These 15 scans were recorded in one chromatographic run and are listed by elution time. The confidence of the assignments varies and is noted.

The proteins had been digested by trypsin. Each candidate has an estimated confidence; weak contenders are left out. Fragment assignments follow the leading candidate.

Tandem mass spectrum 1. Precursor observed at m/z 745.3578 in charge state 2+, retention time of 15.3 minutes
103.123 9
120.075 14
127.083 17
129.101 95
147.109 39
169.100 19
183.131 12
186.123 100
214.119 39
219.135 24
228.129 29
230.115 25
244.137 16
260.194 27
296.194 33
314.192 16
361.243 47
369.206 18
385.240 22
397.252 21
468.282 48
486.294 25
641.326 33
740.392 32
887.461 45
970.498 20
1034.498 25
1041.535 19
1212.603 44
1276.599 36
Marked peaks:
260.194	y(2) +LK
397.252	y(3) +H
641.326	y(5) +DE
740.392	y(6) +V
887.461	y(7) +F
1034.498	y(8) +M(ox)
1276.599	y(11) +GNA
214.119	b(2) +NV
129.101	y(1)-H2O
970.498	y(8)-CH4SO
1041.535	y(9)-CH4SO
1212.603	y(11)-CH4SO
186.123	a(2)
Top candidate: NVGNAM(ox)FVDEHLK
Confidence: high, 99%
Theoretical neutral mass: 1488.7031 Da | Intensity explained: 56% | Cleavages seen: 7 of 12

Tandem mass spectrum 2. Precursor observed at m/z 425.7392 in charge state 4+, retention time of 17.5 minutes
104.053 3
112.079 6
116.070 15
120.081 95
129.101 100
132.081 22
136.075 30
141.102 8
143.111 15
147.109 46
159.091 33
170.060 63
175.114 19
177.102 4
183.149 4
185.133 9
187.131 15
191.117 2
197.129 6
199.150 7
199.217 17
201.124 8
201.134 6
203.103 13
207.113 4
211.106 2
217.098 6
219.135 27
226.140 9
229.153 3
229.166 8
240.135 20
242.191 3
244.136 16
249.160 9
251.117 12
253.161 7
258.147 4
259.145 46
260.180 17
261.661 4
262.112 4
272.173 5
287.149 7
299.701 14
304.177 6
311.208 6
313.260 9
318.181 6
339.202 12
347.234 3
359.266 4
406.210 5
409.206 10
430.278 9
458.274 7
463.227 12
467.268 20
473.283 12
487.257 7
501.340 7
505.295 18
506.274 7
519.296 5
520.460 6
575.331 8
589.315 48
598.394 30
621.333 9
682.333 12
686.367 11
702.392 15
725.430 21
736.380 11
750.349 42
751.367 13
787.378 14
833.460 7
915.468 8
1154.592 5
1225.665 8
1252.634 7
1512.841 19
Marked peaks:
359.266	y(3) +VLK
501.340	y(5) +AA
598.394	y(6) +P
299.701	y(6)++
129.101	y(1)-H2O
120.081	imm(F)
159.091	imm(W)
Top candidate: WFRPEQEKPAAVLK as its M+1 isotope
Confidence: fairly high, 85%
Theoretical neutral mass: 1697.9253 Da | Intensity explained: 23% | Cleavages seen: 3 of 13

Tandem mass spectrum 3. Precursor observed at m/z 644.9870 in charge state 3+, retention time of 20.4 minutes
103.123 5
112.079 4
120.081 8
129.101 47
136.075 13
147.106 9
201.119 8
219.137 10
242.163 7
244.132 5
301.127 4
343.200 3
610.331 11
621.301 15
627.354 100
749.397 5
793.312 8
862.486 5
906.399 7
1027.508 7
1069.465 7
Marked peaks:
621.301	y(5)
749.397	y(6) +K
862.486	y(7) +I
793.312	b(6)
906.399	b(7) +I
1069.465	b(8) +Y
120.081	imm(F)
136.075	imm(Y)
Top candidate: YRDDENIYIKPSFDR as its M+2 isotope
Confidence: fairly high, 90%
Theoretical neutral mass: 1929.9221 Da | Intensity explained: 23% | Cleavages seen: 5 of 14

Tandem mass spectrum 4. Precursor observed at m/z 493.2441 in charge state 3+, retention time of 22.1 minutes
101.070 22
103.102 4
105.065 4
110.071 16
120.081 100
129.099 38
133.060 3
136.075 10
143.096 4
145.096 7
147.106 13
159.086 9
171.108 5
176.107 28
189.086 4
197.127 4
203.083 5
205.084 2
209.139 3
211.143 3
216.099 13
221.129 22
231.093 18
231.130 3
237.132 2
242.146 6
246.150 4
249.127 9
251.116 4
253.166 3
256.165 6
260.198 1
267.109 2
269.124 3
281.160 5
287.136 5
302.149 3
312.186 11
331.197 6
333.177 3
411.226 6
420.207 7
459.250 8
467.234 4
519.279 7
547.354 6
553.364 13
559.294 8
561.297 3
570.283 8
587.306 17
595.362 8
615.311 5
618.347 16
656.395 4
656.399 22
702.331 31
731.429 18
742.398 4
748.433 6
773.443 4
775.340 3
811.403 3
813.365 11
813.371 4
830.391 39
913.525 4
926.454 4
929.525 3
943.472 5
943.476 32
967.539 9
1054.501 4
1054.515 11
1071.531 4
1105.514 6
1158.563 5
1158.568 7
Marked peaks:
459.250	y(3) +FHR
587.306	y(4) +Q
702.331	y(5) +D
830.391	y(6) +Q
943.476	y(7) +L
1071.531	y(8) +Q
1158.563	y(9) +S
615.311	y(10)++ +A
249.127	b(2) +FT
570.283	y(4)-NH3
813.365	y(6)-NH3
926.454	y(7)-NH3
1054.501	y(8)-NH3
302.149	b(3)-H2O
221.129	a(2)
216.099	internal SQ
269.124	internal ASQ-H2O
287.136	internal ASQ
101.070	imm(Q)
110.071	imm(H)
120.081	imm(F)
Top candidate: FTASQLQDQFHR
Confidence: high, 99%
Theoretical neutral mass: 1476.7110 Da | Intensity explained: 47% | Cleavages seen: 8 of 11

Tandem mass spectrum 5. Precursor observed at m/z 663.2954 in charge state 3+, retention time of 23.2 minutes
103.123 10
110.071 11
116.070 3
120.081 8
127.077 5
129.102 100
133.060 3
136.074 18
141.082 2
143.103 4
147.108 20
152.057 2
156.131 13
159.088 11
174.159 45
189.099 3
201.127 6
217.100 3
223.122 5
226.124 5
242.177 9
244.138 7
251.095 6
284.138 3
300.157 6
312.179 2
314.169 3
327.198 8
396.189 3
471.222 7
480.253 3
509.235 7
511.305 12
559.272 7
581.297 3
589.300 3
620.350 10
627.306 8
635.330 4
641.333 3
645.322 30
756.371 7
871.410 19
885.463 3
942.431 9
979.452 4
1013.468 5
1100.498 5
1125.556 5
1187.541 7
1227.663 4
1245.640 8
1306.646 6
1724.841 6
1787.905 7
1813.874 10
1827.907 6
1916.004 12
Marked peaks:
312.179	y(2) +HR
641.333	y(5) +EVT
756.371	y(6) +D
942.431	y(8) +AD
1013.468	y(9) +A
1100.498	y(10) +S
1187.541	y(11) +S
110.071	imm(H)
136.074	imm(Y)
Top candidate: QAWSYYSSAADDEVTHR as its M+2 isotope
Confidence: fairly high, 90%
Theoretical neutral mass: 1984.8551 Da | Intensity explained: 13% | Cleavages seen: 7 of 16

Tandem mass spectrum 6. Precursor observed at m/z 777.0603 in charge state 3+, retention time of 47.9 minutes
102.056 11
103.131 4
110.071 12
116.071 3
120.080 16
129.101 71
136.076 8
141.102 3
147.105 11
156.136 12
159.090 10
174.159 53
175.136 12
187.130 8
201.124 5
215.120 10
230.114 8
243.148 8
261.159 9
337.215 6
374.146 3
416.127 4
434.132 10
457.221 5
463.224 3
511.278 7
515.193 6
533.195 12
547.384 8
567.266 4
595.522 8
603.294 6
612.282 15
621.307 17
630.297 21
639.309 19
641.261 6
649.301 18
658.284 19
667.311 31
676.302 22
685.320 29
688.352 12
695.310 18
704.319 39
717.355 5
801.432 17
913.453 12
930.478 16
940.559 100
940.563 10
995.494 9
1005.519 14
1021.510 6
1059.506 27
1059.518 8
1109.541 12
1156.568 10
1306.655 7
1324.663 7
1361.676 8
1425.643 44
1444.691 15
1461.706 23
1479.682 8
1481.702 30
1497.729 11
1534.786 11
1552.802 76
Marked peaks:
913.453	y(7)
457.221	y(7)++
1156.568	y(10) +GSV
688.352	b(6)
801.432	b(7) +I
930.478	b(8) +E
1059.506	b(9) +E
567.266	y(4)-H2O
995.494	y(8)-NH3
102.056	imm(E)
136.076	imm(Y)
Top candidate: DGRPVYIEELGSVNLTQM(ox)YK as its M+1 isotope
Confidence: fairly high, 85%
Theoretical neutral mass: 2327.1467 Da | Intensity explained: 12% | Cleavages seen: 6 of 19

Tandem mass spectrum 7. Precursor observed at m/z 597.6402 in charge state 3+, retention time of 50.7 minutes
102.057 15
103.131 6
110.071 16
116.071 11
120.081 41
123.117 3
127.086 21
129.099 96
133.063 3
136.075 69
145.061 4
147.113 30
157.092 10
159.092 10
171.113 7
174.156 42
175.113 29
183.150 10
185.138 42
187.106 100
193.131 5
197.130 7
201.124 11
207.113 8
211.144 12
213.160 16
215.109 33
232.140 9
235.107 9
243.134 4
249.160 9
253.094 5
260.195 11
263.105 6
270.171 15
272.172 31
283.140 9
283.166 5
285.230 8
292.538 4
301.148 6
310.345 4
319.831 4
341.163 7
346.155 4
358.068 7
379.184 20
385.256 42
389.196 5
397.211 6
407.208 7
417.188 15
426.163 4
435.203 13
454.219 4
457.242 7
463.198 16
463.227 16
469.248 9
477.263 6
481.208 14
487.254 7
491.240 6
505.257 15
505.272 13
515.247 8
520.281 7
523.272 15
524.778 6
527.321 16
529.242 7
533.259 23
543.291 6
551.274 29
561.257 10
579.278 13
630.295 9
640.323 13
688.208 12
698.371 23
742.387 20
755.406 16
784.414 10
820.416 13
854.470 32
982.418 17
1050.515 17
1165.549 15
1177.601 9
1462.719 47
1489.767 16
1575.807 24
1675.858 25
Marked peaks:
147.113	y(1) +K
260.195	y(2) +I
784.414	y(6)
457.242	y(7)++ +E
1050.515	y(8) +H
1165.549	y(9) +D
1575.807	y(13)
561.257	b(10)++
187.106	a(2)
110.071	imm(H)
120.081	imm(F)
136.075	imm(Y)
Top candidate: DVSPLLDHEDFVYIK as its M+1 isotope
Confidence: medium, 75%

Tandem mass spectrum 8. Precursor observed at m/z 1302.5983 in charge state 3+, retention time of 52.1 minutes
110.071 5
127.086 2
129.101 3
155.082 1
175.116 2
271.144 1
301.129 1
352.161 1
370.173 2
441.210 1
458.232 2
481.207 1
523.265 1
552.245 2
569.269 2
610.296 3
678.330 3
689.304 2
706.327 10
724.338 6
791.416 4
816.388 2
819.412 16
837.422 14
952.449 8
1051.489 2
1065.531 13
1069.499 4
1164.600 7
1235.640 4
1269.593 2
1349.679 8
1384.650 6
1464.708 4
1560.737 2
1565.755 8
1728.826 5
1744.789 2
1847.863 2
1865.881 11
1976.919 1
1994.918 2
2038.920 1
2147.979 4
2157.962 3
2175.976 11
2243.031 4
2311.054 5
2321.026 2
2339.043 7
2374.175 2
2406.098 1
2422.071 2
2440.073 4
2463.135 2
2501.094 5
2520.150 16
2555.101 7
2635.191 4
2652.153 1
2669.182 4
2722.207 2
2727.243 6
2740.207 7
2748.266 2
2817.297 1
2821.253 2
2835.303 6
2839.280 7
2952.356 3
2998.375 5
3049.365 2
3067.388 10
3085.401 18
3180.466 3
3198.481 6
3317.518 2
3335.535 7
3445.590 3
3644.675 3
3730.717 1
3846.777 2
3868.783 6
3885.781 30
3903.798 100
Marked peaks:
175.116	y(1) +R
523.265	y(4) +SNF
610.296	y(5) +S
724.338	y(6) +N
837.422	y(7) +I
952.449	y(8) +D
1065.531	y(9) +L
1164.600	y(10) +V
1235.640	y(11) +A
1349.679	y(12) +N
1464.708	y(13) +D
1565.755	y(14) +T
1728.826	y(15) +Y
1865.881	y(16) +H
1994.918	y(17) +E
2243.031	y(19) +TF
2406.098	y(20) +Y
2463.135	y(21) +G
2520.150	y(22) +G
2635.191	y(23) +D
2748.266	y(24) +L
2835.303	y(25) +S
2998.375	y(26) +Y
3085.401	y(27) +S
3198.481	y(28) +I
3335.535	y(29) +H
3846.777	y(34)
155.082	b(2) +GP
370.173	b(4) +SQ
441.210	b(5) +A
569.269	b(6) +Q
706.327	b(7) +H
819.412	b(8) +I
1069.499	b(10) +SY
1384.650	b(13) +SLD
2038.920	b(19)
2175.976	b(20) +H
2339.043	b(21) +Y
2440.073	b(22) +T
2555.101	b(23) +D
2669.182	b(24) +N
2740.207	b(25) +A
2839.280	b(26) +V
2952.356	b(27) +L
3067.388	b(28) +D
3180.466	b(29) +I
1847.863	y(16)-H2O
1976.919	y(17)-H2O
2817.297	y(25)-H2O
3317.518	y(29)-H2O
3445.590	y(30)-H2O
3644.675	y(32)-H2O
352.161	b(4)-H2O
552.245	b(6)-NH3
689.304	b(7)-NH3
1051.489	b(10)-H2O
1744.789	b(17)-H2O
2157.962	b(20)-H2O
2321.026	b(21)-H2O
2422.071	b(22)-H2O
2652.153	b(24)-NH3
2722.207	b(25)-H2O
2821.253	b(26)-H2O
3049.365	b(28)-H2O
127.086	a(2)
678.330	a(7)
791.416	a(8)
2147.979	a(20)
2311.054	a(21)
3903.798	prec
301.129	internal HY
110.071	imm(H)
Top candidate: GPSQAQHISYSLDGGYTFEHYTDNAVLDINSSNFR as its M+2 isotope
Confidence: high, 99%
Theoretical neutral mass: 3902.7772 Da | Intensity explained: 87% | Cleavages seen: 30 of 34

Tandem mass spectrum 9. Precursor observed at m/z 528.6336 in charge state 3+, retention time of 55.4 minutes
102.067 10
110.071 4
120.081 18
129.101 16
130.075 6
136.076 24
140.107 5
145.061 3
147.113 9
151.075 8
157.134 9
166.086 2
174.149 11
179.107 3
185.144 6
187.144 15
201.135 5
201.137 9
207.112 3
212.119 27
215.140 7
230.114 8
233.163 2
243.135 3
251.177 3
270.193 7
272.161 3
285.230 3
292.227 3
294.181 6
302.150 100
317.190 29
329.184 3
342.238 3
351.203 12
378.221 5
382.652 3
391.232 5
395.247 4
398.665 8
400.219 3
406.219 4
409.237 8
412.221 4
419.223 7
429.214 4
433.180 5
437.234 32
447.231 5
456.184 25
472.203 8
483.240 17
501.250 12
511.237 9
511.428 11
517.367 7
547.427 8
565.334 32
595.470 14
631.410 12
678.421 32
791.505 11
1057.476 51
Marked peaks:
147.113	y(1) +K
294.181	y(2) +F
351.203	y(3) +G
565.334	y(5) +TI
678.421	y(6) +I
791.505	y(7) +L
329.184	b(3) +VTQ
400.219	b(4) +A
129.101	y(1)-H2O
272.161	internal TIG
120.081	imm(F)
136.076	imm(Y)
Top candidate: VTQAAGYTLITIGFK as its M+1 isotope
Confidence: high, 99%
Theoretical neutral mass: 1581.8766 Da | Intensity explained: 23% | Cleavages seen: 8 of 14

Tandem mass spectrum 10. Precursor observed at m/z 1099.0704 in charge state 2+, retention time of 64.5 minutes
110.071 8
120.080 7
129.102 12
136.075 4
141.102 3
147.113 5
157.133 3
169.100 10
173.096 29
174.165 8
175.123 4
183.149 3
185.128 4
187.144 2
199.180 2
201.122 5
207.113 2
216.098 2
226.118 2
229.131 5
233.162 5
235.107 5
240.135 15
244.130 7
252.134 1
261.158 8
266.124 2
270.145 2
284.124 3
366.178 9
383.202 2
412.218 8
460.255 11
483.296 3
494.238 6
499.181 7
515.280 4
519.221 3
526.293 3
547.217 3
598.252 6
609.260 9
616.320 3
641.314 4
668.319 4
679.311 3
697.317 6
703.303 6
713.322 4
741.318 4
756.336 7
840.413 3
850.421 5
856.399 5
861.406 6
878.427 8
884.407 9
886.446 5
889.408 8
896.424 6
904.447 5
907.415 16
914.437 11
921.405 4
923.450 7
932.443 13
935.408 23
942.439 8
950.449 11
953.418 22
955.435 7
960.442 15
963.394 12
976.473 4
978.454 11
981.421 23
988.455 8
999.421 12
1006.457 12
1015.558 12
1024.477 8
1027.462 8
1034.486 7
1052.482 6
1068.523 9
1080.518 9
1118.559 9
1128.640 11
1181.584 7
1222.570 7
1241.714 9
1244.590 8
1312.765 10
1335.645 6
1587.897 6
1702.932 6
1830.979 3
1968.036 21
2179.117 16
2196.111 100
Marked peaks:
460.255	y(4)
1015.558	y(9)
1128.640	y(10) +L
1241.714	y(11) +L
1312.765	y(12) +A
1587.897	y(14) +FQ
1702.932	y(15) +D
1830.979	y(16) +Q
1968.036	y(17) +H
366.178	b(3) +DIH
494.238	b(4) +Q
609.260	b(5) +D
756.336	b(6) +F
884.407	b(7) +Q
955.435	b(8) +A
1068.523	b(9) +L
1181.584	b(10) +L
201.122	a(2)
856.399	a(7)
519.221	internal QDFQ
110.071	imm(H)
120.080	imm(F)
Top candidate: DIHQDFQALLAELNKPSTR as its M+1 isotope
Confidence: high, 99%
Theoretical neutral mass: 2195.1335 Da | Intensity explained: 21% | Cleavages seen: 10 of 18

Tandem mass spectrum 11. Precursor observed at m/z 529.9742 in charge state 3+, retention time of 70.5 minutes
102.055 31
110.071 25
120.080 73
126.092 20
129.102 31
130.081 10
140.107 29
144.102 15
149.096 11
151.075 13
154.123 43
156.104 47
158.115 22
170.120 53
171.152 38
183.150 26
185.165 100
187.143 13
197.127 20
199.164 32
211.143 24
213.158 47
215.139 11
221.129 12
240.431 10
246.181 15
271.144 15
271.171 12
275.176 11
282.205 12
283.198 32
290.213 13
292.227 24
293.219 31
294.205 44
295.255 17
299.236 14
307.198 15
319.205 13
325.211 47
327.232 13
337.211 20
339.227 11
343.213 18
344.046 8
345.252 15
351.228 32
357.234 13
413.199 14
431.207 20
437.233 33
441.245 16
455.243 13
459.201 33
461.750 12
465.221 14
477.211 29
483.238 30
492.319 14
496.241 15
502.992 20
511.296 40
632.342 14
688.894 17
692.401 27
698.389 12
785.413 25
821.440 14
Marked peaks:
246.181	y(2) +VK
345.252	y(3) +V
492.319	y(4) +F
692.401	y(6) +AE
821.440	y(7) +E
213.158	b(2) +IV
129.102	y(1)-H2O
185.165	a(2)
102.055	imm(E)
120.080	imm(F)
Top candidate: IVPLTEIEAEFVVK as its M+1 isotope
Confidence: medium, 80%

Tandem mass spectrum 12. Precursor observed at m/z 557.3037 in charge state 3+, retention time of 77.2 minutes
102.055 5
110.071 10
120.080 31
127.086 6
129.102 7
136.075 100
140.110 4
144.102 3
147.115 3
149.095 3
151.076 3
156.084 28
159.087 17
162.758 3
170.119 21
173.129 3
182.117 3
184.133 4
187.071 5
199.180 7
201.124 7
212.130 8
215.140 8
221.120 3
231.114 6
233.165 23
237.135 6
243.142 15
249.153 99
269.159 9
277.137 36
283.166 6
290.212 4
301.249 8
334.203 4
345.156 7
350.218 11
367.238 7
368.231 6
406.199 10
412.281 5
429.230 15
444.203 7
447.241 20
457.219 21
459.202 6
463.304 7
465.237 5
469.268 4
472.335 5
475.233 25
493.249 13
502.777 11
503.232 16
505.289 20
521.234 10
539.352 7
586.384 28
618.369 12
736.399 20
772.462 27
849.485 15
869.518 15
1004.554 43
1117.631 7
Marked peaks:
269.159	y(2) +LH
368.231	y(3) +V
505.289	y(4) +H
618.369	y(5) +I
1004.554	y(9)
502.777	y(9)++
1117.631	y(10) +I
406.199	b(3) +YLE
350.218	y(3)-H2O
463.304	internal IIHV
102.055	imm(E)
110.071	imm(H)
120.080	imm(F)
136.075	imm(Y)
Top candidate: YLEFISDAIIHVLH
Confidence: high, 99%
Theoretical neutral mass: 1668.8875 Da | Intensity explained: 31% | Cleavages seen: 7 of 13

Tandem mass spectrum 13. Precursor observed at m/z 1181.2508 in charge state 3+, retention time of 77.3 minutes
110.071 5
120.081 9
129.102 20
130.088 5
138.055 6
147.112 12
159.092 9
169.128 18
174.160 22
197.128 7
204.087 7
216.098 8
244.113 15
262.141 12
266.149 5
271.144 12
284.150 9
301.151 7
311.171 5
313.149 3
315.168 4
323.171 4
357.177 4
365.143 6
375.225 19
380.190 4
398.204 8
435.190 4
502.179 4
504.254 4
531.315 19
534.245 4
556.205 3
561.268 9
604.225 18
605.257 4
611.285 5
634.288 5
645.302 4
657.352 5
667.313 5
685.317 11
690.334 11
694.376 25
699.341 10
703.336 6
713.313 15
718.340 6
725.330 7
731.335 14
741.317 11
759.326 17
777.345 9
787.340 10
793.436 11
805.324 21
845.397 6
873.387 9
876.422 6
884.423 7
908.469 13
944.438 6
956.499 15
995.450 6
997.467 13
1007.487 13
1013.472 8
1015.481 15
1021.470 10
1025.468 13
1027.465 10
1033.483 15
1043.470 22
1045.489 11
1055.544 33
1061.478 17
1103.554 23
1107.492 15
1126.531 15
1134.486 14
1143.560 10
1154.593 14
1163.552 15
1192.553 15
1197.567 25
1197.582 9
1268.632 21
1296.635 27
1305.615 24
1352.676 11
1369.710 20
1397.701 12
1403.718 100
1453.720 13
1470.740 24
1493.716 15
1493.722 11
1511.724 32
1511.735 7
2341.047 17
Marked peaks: no ion series assigned
Top candidate: not identified

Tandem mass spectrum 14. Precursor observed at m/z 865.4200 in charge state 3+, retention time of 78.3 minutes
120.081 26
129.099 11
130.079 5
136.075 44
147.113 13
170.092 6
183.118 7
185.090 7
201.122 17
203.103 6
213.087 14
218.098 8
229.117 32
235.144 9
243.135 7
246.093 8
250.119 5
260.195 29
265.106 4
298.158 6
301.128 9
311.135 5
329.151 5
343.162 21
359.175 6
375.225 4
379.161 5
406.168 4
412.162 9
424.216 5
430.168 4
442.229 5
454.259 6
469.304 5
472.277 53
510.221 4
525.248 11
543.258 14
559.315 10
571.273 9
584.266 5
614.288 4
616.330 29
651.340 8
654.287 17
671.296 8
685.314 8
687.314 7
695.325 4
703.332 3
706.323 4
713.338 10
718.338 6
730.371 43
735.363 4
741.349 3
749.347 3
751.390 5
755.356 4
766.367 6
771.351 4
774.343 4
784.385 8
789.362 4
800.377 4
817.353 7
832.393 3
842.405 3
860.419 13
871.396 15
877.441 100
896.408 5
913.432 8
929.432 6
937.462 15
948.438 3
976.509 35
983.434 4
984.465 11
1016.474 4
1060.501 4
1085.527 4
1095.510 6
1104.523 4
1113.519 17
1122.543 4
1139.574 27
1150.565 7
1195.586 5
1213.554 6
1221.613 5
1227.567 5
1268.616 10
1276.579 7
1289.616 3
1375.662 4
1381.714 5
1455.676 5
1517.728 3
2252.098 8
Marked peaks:
147.113	y(1) +K
260.195	y(2) +I
375.225	y(3) +D
472.277	y(4) +P
559.315	y(5) +S
616.330	y(6) +G
730.371	y(7) +N
877.441	y(8) +F
976.509	y(9) +V
1139.574	y(10) +Y
1268.616	y(11) +E
1381.714	y(12) +L
2252.098	y(20)
229.117	b(2) +LD
343.162	b(3) +N
584.266	b(6) +PSG
671.296	b(7) +S
784.385	b(8) +L
913.432	b(9) +E
1060.501	b(10) +F
1213.554	b(11) +H(ox)
1455.676	b(13) +LE
454.259	y(4)-H2O
713.338	y(7)-NH3
860.419	y(8)-NH3
1122.543	y(10)-NH3
1517.728	y(13)-NH3
510.221	b(5)-NH3
766.367	b(8)-H2O
896.408	b(9)-NH3
201.122	a(2)
185.090	internal PS
213.087	internal PD
243.135	internal LE
301.128	internal FH(ox)
442.229	internal PSGSL
543.258	internal LEFH(ox)
571.273	internal PSGSLE
120.081	imm(F)
136.075	imm(Y)
Top candidate: LDNPSGSLEFH(ox)LEYVFNGSPDIK
Confidence: fairly high, 90%
Theoretical neutral mass: 2593.2336 Da | Intensity explained: 64% | Cleavages seen: 19 of 22

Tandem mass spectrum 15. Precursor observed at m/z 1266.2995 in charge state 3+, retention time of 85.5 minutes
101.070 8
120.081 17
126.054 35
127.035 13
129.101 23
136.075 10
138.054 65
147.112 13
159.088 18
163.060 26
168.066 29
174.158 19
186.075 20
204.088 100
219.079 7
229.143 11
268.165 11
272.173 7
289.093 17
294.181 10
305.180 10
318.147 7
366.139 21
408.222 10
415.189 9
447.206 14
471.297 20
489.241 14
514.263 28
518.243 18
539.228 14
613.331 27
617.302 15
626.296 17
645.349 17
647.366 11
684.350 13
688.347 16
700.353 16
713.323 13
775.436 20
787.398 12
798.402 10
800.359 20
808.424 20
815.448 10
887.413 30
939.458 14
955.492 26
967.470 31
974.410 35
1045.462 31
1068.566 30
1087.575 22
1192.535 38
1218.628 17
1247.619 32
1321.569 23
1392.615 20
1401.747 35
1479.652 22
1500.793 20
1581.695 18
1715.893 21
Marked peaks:
147.112	y(1) +K
294.181	y(2) +F
408.222	y(3) +N
626.296	y(5) +SM
713.323	y(6) +S
800.359	y(7) +S
974.410	y(9) +SS
1045.462	y(10) +A
1192.535	y(11) +F
1321.569	y(12) +E
1392.615	y(13) +A
1479.652	y(14) +S
1247.619	y(24)++
415.189	b(4)
514.263	b(5) +V
613.331	b(6) +V
700.353	b(7) +S
787.398	b(8) +S
129.101	y(1)-H2O
268.165	internal PLG
101.070	imm(Q)
120.081	imm(F)
Top candidate: ASQQVVSSTSLVNPLGISSFIVTSAEFASSSSSMNFK as its M+2 isotope
Confidence: fairly high, 95%
Theoretical neutral mass: 3793.8720 Da | Intensity explained: 33% | Cleavages seen: 18 of 36